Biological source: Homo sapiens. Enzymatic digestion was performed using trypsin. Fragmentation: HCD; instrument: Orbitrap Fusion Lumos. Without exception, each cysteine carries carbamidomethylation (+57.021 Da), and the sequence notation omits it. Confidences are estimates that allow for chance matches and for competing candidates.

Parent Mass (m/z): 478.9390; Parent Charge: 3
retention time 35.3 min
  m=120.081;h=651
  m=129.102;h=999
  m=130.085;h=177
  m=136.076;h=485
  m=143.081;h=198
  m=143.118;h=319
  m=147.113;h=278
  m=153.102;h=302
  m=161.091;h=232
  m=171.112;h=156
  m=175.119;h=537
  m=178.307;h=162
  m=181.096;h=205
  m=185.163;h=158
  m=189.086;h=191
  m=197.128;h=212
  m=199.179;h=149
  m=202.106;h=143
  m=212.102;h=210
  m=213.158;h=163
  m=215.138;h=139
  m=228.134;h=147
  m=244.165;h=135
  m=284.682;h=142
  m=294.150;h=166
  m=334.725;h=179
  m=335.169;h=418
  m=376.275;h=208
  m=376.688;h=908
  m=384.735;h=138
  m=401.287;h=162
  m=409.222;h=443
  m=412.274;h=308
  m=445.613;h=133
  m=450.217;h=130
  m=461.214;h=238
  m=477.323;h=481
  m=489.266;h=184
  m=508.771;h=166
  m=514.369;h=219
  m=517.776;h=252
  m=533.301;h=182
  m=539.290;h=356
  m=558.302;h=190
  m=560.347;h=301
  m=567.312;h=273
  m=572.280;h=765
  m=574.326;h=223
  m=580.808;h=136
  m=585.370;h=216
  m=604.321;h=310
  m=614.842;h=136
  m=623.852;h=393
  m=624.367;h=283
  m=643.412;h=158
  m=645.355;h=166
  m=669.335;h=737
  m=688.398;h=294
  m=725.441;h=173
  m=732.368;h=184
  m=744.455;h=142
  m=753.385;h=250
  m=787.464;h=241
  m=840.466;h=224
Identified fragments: none made
Putative peptide: unknown
Precursor neutral mass: 1433.795 Da